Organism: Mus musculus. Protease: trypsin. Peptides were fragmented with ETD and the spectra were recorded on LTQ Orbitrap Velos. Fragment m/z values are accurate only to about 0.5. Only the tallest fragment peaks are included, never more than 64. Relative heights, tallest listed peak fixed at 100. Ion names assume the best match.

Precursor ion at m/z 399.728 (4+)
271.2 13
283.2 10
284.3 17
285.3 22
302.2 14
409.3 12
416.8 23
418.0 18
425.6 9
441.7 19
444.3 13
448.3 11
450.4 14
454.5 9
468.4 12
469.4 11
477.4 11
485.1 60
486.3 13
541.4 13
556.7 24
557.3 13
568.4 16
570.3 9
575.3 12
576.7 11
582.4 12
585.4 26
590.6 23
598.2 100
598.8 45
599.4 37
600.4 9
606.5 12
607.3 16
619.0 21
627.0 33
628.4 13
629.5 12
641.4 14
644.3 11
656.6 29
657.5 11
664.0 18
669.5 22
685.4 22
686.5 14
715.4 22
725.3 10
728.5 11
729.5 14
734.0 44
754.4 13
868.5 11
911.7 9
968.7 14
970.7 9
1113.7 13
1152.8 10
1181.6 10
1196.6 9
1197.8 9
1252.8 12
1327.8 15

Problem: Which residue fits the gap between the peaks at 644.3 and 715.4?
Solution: The residue mass of alanine (A) is 71.0, which matches the gap of 71.1.

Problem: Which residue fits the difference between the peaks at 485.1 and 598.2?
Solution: The interval measures 113.1 and matches leucine or isoleucine (L/I), residue mass 113.1.

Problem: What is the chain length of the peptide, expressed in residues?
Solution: The peptide has 14 residues.

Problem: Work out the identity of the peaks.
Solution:
  271.2 c2
  441.7 c7^2+
  477.4 c8^2+
  485.1 c4
  556.7 z10^2+
  575.3 c10^2+
  598.2 c5
  607.3 z11^2+
  619.0 c11^2+
  644.3 z6
  664.0 z12^2+
  669.5 c12^2+
  715.4 z7
  734.0 c13^2+

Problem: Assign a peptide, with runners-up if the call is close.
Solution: RPLTLFHAVPSTEK
Probability correct: 0.99